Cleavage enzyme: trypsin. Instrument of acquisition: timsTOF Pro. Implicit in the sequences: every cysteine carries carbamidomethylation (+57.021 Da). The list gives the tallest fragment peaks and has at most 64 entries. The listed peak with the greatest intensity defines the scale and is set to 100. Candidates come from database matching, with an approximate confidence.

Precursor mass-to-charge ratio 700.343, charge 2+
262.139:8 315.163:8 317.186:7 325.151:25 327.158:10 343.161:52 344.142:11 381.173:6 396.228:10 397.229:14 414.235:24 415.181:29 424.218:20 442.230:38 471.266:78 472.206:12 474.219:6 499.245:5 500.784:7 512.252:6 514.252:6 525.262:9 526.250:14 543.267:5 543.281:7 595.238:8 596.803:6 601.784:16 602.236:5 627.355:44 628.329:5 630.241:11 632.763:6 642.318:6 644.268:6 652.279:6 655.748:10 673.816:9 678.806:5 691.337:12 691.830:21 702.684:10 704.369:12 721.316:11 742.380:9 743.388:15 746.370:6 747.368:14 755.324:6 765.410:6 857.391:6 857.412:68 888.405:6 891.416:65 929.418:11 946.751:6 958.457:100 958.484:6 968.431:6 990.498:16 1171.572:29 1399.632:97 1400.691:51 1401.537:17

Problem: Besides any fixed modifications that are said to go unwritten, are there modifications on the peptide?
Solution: No, none to report.

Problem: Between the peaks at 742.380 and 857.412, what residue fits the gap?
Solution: The match is aspartate (D): gap 115.032, residue mass 115.027.

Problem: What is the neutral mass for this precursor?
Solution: Subtract 1.00728 from the m/z and multiply the result by 2: 1398.671 Da.

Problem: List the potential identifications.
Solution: EVNVTDDGVGPAAR [firm, 99%]

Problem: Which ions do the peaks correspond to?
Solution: a3 (315.163); b3-H2O (325.151); b3 (343.161); a4 (414.235); b4-H2O (424.218); b4 (442.230); y5 (471.266); b5-H2O (525.262); b5-NH3 (526.250); b5 (543.281); y7 (627.355); p-H2O²⁺ (691.337); p-NH3²⁺ (691.830); y8 (742.380); b7-H2O (755.324); y9 (857.412); b9 (929.418); y10 (958.457); b10-H2O (968.431); y12 (1171.572)

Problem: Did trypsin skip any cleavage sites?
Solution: There are none.